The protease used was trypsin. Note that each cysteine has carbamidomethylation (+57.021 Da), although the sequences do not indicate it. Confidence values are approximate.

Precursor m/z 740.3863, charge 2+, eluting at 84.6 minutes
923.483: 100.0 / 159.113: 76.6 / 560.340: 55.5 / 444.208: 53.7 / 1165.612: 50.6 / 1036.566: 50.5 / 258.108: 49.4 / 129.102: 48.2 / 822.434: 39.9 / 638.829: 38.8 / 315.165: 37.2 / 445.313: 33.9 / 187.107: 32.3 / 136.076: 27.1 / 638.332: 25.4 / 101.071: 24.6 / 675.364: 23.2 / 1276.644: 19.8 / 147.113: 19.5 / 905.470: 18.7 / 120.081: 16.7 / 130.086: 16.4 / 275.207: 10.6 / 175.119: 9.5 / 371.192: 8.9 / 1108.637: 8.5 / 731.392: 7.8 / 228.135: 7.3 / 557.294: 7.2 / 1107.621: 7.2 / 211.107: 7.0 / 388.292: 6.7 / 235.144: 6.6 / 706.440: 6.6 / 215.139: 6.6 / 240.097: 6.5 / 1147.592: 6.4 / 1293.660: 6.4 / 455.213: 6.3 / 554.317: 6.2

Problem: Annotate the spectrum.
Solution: y_1 (147.11); y_2 (275.21); y_3 (388.29); y_4 (445.31); y_5 (560.34); y_6 (675.36); y_7 (822.43); y_8 (923.48); y_9 (1036.57); b_4 (444.21); b_5 (557.29); y_1-18 (129.10); y_1-17 (130.09); y_8-18 (905.47); internal IT (215.14); internal VQ (228.14); imm Q (101.07); imm F (120.08)

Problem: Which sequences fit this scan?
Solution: TVQDITFDN(deam)GLKK [confident]